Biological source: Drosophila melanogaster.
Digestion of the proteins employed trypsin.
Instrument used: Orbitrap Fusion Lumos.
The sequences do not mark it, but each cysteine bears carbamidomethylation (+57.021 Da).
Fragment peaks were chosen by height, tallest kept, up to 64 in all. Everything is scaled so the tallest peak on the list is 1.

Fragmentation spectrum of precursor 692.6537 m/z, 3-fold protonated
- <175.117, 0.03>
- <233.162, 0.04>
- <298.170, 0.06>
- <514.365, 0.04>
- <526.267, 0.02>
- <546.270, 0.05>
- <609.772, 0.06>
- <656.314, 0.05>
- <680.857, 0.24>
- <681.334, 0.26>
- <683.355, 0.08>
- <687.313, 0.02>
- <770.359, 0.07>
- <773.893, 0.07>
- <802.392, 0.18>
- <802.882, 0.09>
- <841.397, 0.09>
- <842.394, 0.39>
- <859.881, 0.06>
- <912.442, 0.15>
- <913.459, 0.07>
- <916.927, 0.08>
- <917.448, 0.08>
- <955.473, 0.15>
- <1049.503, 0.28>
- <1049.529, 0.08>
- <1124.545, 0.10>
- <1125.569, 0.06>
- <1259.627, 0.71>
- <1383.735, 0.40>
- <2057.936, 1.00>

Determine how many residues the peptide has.
18 residues long.

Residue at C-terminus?
Arginine [R].

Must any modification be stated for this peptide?
The answer is no.

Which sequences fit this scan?
1. QDNDGWTPLHAASHWGQR | high

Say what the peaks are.
m/z 175.117: y1
m/z 546.270: y4
m/z 609.772: b11-NH3^2
m/z 680.857: y12^2
m/z 770.359: y6
m/z 773.893: y13^2
m/z 802.392: y14^2
m/z 841.397: y7
m/z 912.442: y8
m/z 916.927: y16^2
m/z 1049.503: y9
m/z 1259.627: y11